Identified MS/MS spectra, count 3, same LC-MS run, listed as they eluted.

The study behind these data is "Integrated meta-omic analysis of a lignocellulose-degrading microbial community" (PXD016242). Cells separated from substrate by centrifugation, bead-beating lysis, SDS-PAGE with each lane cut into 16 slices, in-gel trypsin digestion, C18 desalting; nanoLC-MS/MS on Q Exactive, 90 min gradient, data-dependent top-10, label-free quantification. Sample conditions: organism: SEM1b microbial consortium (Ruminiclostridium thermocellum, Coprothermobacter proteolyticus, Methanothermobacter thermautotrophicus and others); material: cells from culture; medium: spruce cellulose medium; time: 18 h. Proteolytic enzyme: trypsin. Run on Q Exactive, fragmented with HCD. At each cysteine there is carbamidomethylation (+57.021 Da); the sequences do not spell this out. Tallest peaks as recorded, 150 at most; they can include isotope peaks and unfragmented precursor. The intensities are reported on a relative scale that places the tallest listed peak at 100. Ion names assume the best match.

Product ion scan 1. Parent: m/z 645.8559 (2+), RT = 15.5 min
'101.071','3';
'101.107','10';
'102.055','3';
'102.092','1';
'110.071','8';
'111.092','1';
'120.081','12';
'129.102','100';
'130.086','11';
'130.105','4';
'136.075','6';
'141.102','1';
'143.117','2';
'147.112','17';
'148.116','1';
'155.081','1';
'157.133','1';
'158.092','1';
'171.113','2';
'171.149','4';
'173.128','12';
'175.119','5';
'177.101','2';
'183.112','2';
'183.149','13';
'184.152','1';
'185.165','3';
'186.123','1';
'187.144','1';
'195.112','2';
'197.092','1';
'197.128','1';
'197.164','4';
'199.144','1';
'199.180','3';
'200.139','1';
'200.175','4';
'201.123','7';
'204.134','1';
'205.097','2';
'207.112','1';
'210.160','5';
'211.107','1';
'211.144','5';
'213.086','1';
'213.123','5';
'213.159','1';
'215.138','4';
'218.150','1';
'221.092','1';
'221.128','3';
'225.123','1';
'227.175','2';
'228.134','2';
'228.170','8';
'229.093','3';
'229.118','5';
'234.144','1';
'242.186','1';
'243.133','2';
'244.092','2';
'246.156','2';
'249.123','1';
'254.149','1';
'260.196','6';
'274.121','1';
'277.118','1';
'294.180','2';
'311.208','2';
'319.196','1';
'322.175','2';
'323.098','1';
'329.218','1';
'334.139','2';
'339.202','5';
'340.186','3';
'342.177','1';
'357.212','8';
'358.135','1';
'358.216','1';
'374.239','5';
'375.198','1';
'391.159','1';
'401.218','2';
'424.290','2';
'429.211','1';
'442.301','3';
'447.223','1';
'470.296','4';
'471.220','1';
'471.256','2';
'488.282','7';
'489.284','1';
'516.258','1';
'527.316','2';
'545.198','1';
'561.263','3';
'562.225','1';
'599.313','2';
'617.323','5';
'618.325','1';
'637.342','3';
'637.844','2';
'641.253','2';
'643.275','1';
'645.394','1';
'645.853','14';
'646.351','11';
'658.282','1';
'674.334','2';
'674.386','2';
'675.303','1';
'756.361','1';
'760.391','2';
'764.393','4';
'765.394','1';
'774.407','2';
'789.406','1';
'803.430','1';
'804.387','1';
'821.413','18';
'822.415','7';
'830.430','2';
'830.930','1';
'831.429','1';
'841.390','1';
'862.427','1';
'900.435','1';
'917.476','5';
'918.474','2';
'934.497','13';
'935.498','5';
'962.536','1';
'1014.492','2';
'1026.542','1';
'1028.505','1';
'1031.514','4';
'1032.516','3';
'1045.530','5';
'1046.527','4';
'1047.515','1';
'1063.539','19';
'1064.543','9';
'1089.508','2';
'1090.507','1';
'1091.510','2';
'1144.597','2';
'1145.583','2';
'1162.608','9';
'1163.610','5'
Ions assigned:
m/z 147.112: y1+ +K
m/z 260.196: y2+ +L
m/z 374.239: y3+ +N
m/z 488.282: y4+ +N
m/z 617.323: y5+ +E
m/z 764.393: y6+ +F
m/z 821.413: y7+ +G
m/z 934.497: y8+ +L
m/z 1063.539: y9+ +E
m/z 1162.608: y10+ +V
m/z 228.170: b2+ +KV
m/z 357.212: b3+ +E
m/z 470.296: b4+ +L
m/z 527.316: b5+ +G
m/z 674.386: b6+ +F
m/z 803.430: b7+ +E
m/z 917.476: b8+ +N
m/z 1031.514: b9+ +N
m/z 516.258: b9++
m/z 1144.597: b10+ +L
m/z 129.102: y1-H2O+
m/z 130.086: y1-NH3+
m/z 242.186: y2-H2O+
m/z 471.256: y4-NH3+
m/z 599.313: y5-H2O+
m/z 804.387: y7-NH3+
m/z 1045.530: y9-H2O+
m/z 1145.583: y10-NH3+
m/z 210.160: b2-H2O+
m/z 211.144: b2-NH3+
m/z 339.202: b3-H2O+
m/z 340.186: b3-NH3+
m/z 1014.492: b9-NH3+
m/z 101.107: a1+
m/z 200.175: a2+
m/z 329.218: a3+
m/z 442.301: a4+
m/z 637.342: prec-NH3++
m/z 645.853: prec++
m/z 143.117: internal LG-CO
m/z 171.113: internal LG
m/z 177.101: internal GF-CO
m/z 200.139: internal NL-CO
m/z 201.123: internal VE-CO
m/z 205.097: internal GF
m/z 211.107: internal VE-H2O
m/z 215.138: internal EL-CO
m/z 225.123: internal EL-H2O
m/z 228.134: internal NL
m/z 229.093: internal NN
m/z 229.118: internal VE
m/z 243.133: internal EL
m/z 244.092: internal EN
m/z 249.123: internal FE-CO
m/z 277.118: internal FE
m/z 334.139: internal GFE
m/z 342.177: internal NNL
m/z 358.135: internal ENN
m/z 391.159: internal FEN
m/z 447.223: internal ELGF
m/z 471.220: internal ENNL
m/z 102.055: immonium E
m/z 120.081: immonium F
m/z 130.105: y1-H2O+ isotope
m/z 148.116: y1+ isotope
m/z 358.216: b3+ isotope
m/z 489.284: y4+ isotope
m/z 618.325: y5+ isotope
m/z 637.844: prec-NH3++ isotope
m/z 646.351: prec++ isotope
m/z 765.394: y6+ isotope
m/z 822.415: y7+ isotope
m/z 918.474: b8+ isotope
m/z 935.498: y8+ isotope
m/z 1032.516: b9+ isotope
m/z 1046.527: y9-H2O+ isotope
m/z 1064.543: y9+ isotope
m/z 1163.610: y10+ isotope
Peptide candidates: {"KVELGFENNLK": "confident"}
Order not shown by the fragments: none

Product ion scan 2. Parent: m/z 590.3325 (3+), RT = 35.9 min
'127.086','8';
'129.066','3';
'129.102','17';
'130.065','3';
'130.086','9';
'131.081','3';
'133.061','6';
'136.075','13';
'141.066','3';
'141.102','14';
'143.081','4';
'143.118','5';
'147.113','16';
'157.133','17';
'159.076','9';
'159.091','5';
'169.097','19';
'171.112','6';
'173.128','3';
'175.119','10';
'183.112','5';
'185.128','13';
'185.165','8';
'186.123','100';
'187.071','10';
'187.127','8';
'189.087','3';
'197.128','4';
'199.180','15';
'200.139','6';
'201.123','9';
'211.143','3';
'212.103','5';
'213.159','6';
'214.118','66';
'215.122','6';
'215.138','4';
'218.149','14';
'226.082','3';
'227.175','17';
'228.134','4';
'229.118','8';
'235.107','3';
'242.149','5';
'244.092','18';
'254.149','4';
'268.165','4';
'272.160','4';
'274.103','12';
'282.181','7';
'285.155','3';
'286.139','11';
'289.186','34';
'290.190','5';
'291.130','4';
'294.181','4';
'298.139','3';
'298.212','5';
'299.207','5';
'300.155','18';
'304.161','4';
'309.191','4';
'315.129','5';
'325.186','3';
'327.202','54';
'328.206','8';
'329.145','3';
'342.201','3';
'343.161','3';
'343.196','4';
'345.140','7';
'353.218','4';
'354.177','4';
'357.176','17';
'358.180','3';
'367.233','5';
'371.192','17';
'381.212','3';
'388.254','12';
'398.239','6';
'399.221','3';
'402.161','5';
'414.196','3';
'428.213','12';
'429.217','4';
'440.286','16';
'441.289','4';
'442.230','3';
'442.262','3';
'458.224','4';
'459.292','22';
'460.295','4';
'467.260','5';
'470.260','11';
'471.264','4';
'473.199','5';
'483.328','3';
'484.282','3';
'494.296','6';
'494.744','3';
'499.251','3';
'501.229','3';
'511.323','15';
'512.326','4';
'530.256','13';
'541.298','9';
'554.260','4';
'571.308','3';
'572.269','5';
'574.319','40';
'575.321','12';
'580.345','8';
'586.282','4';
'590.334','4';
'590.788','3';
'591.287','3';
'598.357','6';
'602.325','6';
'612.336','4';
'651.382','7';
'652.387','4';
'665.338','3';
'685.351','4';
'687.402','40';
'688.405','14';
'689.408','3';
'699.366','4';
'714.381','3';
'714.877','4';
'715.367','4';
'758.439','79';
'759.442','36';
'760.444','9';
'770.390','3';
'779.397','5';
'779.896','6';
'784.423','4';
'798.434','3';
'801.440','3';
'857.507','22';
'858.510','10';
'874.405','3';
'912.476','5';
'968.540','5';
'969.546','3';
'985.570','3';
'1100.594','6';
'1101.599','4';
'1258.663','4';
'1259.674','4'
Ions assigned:
m/z 147.113: y1+ +K
m/z 218.149: y2+ +A
m/z 289.186: y3+ +A
m/z 388.254: y4+ +V
m/z 459.292: y5+ +A
m/z 574.319: y6+ +D
m/z 687.402: y7+ +I
m/z 758.439: y8+ +A
m/z 857.507: y9+ +V
m/z 985.570: y10+ +Q
m/z 1100.594: y11+ +D
m/z 1258.663: y13+ +SA
m/z 214.118: b2+ +NV
m/z 327.202: b3+ +L
m/z 440.286: b4+ +L
m/z 511.323: b5+ +A
m/z 598.357: b6+ +S
m/z 784.423: b8+ +AD
m/z 912.476: b9+ +Q
m/z 129.102: y1-H2O+
m/z 130.086: y1-NH3+
m/z 200.139: y2-H2O+
m/z 201.123: y2-NH3+
m/z 272.160: y3-NH3+
m/z 442.262: y5-NH3+
m/z 968.540: y10-NH3+
m/z 484.282: y10-H2O++
m/z 309.191: b3-H2O+
m/z 494.296: b5-NH3+
m/z 580.345: b6-H2O+
m/z 651.382: b7-H2O+
m/z 186.123: a2+
m/z 299.207: a3+
m/z 483.328: a5+
m/z 590.334: prec+++
m/z 131.081: internal AS-CO
m/z 141.066: internal AS-H2O
m/z 143.081: internal AA
m/z 143.118: internal VA-CO
m/z 157.133: internal LA-CO
m/z 159.076: internal AS
m/z 171.112: internal VA
m/z 185.128: internal LA
m/z 185.165: internal VL-CO
m/z 187.071: internal AD
m/z 199.180: internal LL-CO
m/z 213.159: internal VL
m/z 227.175: internal LL
m/z 228.134: internal QV
m/z 229.118: internal ID
m/z 242.149: internal AVA
m/z 244.092: internal DQ
m/z 274.103: internal SAD
m/z 286.139: internal DAV
m/z 298.212: internal LLA
m/z 300.155: internal AID
m/z 315.129: internal ADQ
m/z 343.161: internal DQV
m/z 343.196: internal LASA
m/z 345.140: internal ASAD
m/z 357.176: internal DAVA
m/z 371.192: internal AIDA
m/z 399.221: internal VAID
m/z 402.161: internal SADQ
m/z 414.196: internal ADQV
m/z 187.127: a2+ isotope
m/z 215.122: b2+ isotope
m/z 290.190: y3+ isotope
m/z 328.206: b3+ isotope
m/z 358.180: internal DAVA isotope
m/z 441.289: b4+ isotope
m/z 460.295: y5+ isotope
m/z 512.326: b5+ isotope
m/z 575.321: y6+ isotope
m/z 652.387: b7-H2O+ isotope
m/z 688.405: y7+ isotope
m/z 689.408: y7+ 2nd isotope
m/z 759.442: y8+ isotope
m/z 760.444: y8+ 2nd isotope
m/z 858.510: y9+ isotope
m/z 969.546: y10-NH3+ isotope
m/z 1101.599: y11+ isotope
m/z 1259.674: y13+ isotope
Peptide candidates: {"NVLLASADQVAIDAVAAK": "confident"}
Order not shown by the fragments: N1-V2

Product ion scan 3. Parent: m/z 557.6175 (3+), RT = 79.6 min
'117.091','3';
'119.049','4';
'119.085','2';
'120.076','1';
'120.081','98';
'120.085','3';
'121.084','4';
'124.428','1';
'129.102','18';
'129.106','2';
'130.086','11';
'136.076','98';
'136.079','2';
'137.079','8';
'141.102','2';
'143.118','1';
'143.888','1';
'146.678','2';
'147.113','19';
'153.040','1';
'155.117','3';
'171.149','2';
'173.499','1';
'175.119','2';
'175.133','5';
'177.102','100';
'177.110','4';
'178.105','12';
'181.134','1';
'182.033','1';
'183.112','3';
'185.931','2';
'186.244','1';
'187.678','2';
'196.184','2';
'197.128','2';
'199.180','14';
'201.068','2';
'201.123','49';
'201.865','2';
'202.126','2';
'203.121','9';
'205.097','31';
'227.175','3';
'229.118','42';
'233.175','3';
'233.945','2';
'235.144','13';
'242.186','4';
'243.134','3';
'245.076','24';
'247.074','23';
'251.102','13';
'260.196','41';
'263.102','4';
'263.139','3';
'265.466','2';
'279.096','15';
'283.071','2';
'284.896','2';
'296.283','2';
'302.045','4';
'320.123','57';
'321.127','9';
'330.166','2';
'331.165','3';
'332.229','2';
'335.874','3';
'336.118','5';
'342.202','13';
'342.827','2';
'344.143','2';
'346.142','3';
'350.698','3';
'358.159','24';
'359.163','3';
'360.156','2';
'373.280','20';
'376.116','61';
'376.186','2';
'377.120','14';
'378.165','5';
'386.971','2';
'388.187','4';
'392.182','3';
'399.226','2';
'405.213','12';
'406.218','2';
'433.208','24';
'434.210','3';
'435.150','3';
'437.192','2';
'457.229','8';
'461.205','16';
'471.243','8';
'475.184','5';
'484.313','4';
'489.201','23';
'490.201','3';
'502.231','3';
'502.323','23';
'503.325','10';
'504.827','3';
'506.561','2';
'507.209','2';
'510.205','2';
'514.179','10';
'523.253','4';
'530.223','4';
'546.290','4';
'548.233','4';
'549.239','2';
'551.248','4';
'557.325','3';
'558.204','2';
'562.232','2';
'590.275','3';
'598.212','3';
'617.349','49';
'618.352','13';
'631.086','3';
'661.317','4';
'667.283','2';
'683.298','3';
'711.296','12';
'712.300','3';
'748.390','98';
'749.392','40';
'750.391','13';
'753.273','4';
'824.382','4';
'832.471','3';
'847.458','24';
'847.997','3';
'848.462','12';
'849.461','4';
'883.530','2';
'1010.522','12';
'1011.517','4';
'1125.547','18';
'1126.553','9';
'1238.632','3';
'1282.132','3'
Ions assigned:
m/z 147.113: y1+ +K
m/z 260.196: y2+ +L
m/z 373.280: y3+ +I
m/z 502.323: y4+ +E
m/z 617.349: y5+ +D
m/z 748.390: y6+ +M
m/z 847.458: y7+ +V
m/z 1010.522: y8+ +Y
m/z 1125.547: y9+ +D
m/z 1238.632: y10+ +I
m/z 205.097: b2+ +GF
m/z 320.123: b3+ +D
m/z 433.208: b4+ +L
m/z 546.290: b5+ +I
m/z 661.317: b6+ +D
m/z 824.382: b7+ +Y
m/z 129.102: y1-H2O+
m/z 130.086: y1-NH3+
m/z 242.186: y2-H2O+
m/z 484.313: y4-H2O+
m/z 177.102: a2+
m/z 405.213: a4+
m/z 199.180: internal LI-CO
m/z 201.123: internal DL-CO
m/z 227.175: internal LI
m/z 229.118: internal DL
m/z 235.144: internal YV-CO
m/z 243.134: internal EI
m/z 245.076: internal DE
m/z 247.074: internal MD
m/z 251.102: internal DY-CO
m/z 263.102: internal FD
m/z 263.139: internal YV
m/z 279.096: internal DY
m/z 342.202: internal DLI
m/z 346.142: internal VMD
m/z 358.159: internal DEI
m/z 376.116: internal MDE
m/z 376.186: internal FDL
m/z 378.165: internal DYV
m/z 392.182: internal IDY
m/z 457.229: internal DLID
m/z 471.243: internal DEIL
m/z 475.184: internal VMDE
m/z 489.201: internal MDEI
m/z 120.081: immonium F
m/z 136.076: immonium Y
m/z 121.084: immonium F isotope
m/z 137.079: immonium Y isotope
m/z 178.105: a2+ isotope
m/z 202.126: internal DL-CO isotope
m/z 321.127: b3+ isotope
m/z 359.163: internal DEI isotope
m/z 377.120: internal MDE isotope
m/z 406.218: a4+ isotope
m/z 434.210: b4+ isotope
m/z 490.201: internal MDEI isotope
m/z 503.325: y4+ isotope
m/z 618.352: y5+ isotope
m/z 749.392: y6+ isotope
m/z 750.391: y6+ 2nd isotope
m/z 848.462: y7+ isotope
m/z 849.461: y7+ 2nd isotope
m/z 1011.517: y8+ isotope
m/z 1126.553: y9+ isotope
Peptide candidates: {"GFDLIDYVMDEILK": "confident"}
Order not shown by the fragments: G1-F2